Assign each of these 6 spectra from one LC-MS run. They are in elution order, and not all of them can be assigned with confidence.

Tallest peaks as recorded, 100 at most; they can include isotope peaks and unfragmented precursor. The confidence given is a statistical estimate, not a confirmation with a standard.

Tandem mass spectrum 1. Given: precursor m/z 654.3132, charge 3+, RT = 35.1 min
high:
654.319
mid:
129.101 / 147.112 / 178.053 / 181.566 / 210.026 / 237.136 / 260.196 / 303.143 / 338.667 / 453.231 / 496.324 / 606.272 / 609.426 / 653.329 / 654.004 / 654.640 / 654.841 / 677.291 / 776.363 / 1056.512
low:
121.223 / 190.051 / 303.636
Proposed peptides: {"Q[Ammonia-loss]QTQHAVEGDC[Carbamidomethyl]DIHVLK": "15%", "QQ[Ammonia-loss]TQHAVEGDC[Carbamidomethyl]DIHVLK": "15%", "QQTQ[Ammonia-loss]HAVEGDC[Carbamidomethyl]DIHVLK": "15%", "something else": "55%"}
Positional isomers that this scan does not fully resolve.
Peak annotations for the leading candidate: 129.10 y1-H2O, 147.11 y1, 260.20 y2, 303.64 b5²⁺, 496.32 y4, 606.27 b5, 677.29 b6, 776.36 b7, 1056.51 y9

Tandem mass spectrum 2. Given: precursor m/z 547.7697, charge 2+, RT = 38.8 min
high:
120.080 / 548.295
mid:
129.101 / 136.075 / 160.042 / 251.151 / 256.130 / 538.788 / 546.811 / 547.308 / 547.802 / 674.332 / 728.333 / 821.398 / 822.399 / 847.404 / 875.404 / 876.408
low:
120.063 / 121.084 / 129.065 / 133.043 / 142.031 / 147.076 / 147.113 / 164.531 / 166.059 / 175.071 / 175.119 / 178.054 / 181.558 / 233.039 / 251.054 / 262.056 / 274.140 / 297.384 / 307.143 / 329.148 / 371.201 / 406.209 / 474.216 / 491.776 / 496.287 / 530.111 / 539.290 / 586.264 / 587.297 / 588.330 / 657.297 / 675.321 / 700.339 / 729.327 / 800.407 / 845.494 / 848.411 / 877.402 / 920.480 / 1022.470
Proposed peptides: {"SSVFSICHSK": "99%"}
Modifications: none; Mass error: +2.0 ppm; Source protein: Mucin-2 (MUC2, Q02817); Species: Homo sapiens
Peak annotations: 120.08 immonium F, 121.08 immonium F+i, 129.10 y1-H2O, 147.08 a2, 147.11 y1, 175.07 b2, 256.13 b3-H2O, 274.14 b3, 371.20 y3, 474.22 y4, 587.30 y5, 657.30 y6-NH3, 674.33 y6, 821.40 y7, 822.40 y7+i, 920.48 y8

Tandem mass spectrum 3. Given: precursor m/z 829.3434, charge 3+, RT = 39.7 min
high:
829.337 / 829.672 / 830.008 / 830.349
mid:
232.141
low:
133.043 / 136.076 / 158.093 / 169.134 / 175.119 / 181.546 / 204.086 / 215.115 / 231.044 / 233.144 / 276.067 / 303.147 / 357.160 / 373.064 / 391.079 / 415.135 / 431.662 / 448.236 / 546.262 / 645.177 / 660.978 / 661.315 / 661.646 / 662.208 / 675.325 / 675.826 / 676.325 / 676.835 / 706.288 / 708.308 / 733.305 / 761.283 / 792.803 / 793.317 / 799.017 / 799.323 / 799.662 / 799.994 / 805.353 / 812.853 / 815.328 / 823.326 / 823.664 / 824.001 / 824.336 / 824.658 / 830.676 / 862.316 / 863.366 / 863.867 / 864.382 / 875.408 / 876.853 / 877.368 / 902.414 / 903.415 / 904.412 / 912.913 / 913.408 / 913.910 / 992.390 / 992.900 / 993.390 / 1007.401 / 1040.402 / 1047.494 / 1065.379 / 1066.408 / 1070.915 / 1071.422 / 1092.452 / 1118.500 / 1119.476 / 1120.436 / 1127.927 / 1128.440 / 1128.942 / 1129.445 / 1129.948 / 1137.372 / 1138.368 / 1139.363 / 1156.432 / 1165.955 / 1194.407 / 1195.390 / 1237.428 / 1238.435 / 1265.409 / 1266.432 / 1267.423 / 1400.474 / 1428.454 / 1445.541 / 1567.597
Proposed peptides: {"C[Pyro-carbamidomethyl]SC[Carbamidomethyl]DRVTC[Carbamidomethyl]DGAYRPVC[Carbamidomethyl]AQDGR": "75%", "something else": "25%"}
Peak annotations: 133.04 immonium C(cam), 136.08 immonium Y, 158.09 y1-NH3, 175.12 y1, 215.12 y2-NH3, 231.04 b2, 232.14 y2, 233.14 y2+i, 276.07 int(C[Carbamidomethyl]D), 357.16 int(PVC[Carbamidomethyl]), 373.06 b3-H2O, 391.08 b3, 431.66 b7²⁺, 546.26 y5, 645.18 b5-NH3, 662.21 b5, 675.33 y12²⁺, 675.83 y12²⁺+i, 676.33 y12²⁺+2i, 706.29 y6, 761.28 b6, 792.80 b13²⁺, 805.35 y7, 812.85 y14²⁺, 823.33 precursor-H2O³⁺, 823.66 precursor-H2O³⁺+i, 824.00 precursor-H2O³⁺+2i, 824.34 precursor-H2O³⁺+3i, 829.34 precursor³⁺, 829.67 precursor³⁺+i, 830.01 precursor³⁺+2i, 830.35 precursor³⁺+3i, 862.32 b7, 863.37 y15²⁺, 863.87 y15²⁺+i, 902.41 y8, 903.42 y8+i, 904.41 y8+2i, 912.91 y16²⁺, 913.41 y16²⁺+i, 913.91 y16²⁺+2i, 1119.48 y19-H2O²⁺, 1127.93 b19²⁺, 1137.37 b9, 1138.37 b9+i, 1139.36 b9+2i, 1156.43 b20²⁺, 1194.41 b10, 1567.60 b13-NH3

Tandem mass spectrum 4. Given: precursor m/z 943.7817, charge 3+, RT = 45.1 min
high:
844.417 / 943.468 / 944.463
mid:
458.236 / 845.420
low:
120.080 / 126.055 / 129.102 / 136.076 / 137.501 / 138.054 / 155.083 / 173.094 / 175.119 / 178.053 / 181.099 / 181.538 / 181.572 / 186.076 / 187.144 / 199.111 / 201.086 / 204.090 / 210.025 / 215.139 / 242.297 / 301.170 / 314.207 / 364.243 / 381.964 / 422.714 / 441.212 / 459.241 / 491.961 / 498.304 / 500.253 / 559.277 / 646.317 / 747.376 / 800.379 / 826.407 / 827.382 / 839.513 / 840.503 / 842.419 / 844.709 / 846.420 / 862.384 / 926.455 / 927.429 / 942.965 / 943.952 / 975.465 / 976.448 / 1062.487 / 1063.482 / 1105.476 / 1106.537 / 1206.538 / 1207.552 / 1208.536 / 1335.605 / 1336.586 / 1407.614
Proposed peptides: {"TLVTTSTGTSSSPTTAEGSSMPTSTPGER at M+1": "90%"}
Modifications: none; Source protein: Mucin-17 (MUC17, Q685J3); Species: Homo sapiens
Peak annotations: 155.08 int(PG), 173.09 int(TA), 175.12 y1, 181.10 y3²⁺, 187.14 a2, 201.09 int(AE), 215.14 b2, 314.21 b3, 422.71 y8²⁺, 441.21 y4-NH3, 458.24 y4, 459.24 y4+i, 559.28 y5, 646.32 y6, 747.38 y7, 826.41 y8-H2O, 827.38 y8-NH3, 844.42 y8, 845.42 y8+i, 846.42 y8+2i, 975.47 y9, 1062.49 y10, 1063.48 y10+i, 1206.54 y12, 1335.61 y13

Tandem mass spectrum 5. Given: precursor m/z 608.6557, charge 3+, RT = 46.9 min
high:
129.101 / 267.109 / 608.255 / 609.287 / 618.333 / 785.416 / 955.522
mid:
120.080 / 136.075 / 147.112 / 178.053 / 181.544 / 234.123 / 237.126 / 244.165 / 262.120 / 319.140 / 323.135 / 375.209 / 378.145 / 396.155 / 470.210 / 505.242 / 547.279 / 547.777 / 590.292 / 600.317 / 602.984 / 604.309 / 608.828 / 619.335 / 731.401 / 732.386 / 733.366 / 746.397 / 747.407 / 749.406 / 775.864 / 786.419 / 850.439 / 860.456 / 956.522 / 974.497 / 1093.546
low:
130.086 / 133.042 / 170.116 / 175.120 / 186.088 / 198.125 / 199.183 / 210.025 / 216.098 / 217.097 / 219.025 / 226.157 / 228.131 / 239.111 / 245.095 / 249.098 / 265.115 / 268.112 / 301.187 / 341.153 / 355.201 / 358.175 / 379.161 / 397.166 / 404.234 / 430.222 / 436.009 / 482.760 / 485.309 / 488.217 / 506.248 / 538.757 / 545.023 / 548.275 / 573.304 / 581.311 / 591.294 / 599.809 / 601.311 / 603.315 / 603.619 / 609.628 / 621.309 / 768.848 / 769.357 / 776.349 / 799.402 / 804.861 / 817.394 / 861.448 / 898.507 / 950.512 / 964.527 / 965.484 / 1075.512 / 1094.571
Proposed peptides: {"KPVHGVMTNEIIFN[Ammonia-loss]NK": "35%", "KPVHGVMTNEIIFNN[Ammonia-loss]K": "35%", "something else": "30%"}
Positional isomers that this scan does not fully resolve.
Peak annotations for the leading candidate: 120.08 immonium F, 129.10 y1-H2O, 130.09 y1-NH3, 147.11 y1, 226.16 b2, 341.15 y3-NH3, 358.18 y3, 375.21 b7²⁺, 482.76 b9²⁺, 488.22 y4-NH3, 505.24 y4, 506.25 y4+i, 538.76 b10-NH3²⁺, 547.28 b10²⁺, 547.78 b10²⁺+i, 548.28 b10²⁺+2i, 601.31 y5-NH3, 602.98 precursor-NH3³⁺, 603.32 precursor-NH3³⁺+i, 618.33 y5, 619.34 y5+i, 731.40 y6, 732.39 b7-NH3, 749.41 b7, 860.46 y7, 974.50 y8, 1093.55 b10

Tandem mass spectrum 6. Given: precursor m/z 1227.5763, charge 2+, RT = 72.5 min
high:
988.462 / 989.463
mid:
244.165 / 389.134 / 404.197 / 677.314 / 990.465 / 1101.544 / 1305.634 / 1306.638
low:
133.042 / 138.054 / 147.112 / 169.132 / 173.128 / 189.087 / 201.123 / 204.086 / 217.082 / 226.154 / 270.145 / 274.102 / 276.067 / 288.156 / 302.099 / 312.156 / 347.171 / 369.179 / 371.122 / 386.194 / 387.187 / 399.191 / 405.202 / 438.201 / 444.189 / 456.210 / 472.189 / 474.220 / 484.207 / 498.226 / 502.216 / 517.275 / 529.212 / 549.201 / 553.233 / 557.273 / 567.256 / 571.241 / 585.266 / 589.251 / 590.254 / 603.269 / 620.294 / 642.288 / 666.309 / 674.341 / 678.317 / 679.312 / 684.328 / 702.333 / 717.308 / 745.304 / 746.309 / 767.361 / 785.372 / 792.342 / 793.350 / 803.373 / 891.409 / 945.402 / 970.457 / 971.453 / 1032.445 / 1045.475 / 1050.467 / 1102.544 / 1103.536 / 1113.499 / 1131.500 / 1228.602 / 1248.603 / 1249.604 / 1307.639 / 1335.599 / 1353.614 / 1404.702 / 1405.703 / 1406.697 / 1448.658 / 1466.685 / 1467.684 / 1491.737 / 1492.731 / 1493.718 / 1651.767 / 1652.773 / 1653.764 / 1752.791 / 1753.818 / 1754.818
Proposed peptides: {"SGETVIN[Deamidated]TANYHDTSPYRWGGK": "55%", "something else": "45%"}
Peak annotations: 147.11 y1, 274.10 b3, 387.19 int(GETV), 456.21 b5-H2O, 474.22 b5, 674.34 a7, 684.33 b7-H2O, 702.33 b7, 785.37 b8-H2O, 803.37 b8, 970.46 b10-H2O, 971.45 b10-H2O+i, 988.46 b10, 989.46 b10+i, 990.47 b10+2i, 1448.66 y12-H2O, 1466.69 y12, 1467.68 y12+i, 1651.77 y14, 1652.77 y14+i, 1653.76 y14+2i, 1752.79 y15

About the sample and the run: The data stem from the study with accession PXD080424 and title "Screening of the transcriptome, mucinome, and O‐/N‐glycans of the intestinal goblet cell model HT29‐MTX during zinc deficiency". Organism(s): Homo sapiens. The digest was prepared with trypsin. Instrument: Orbitrap Eclipse, HCD.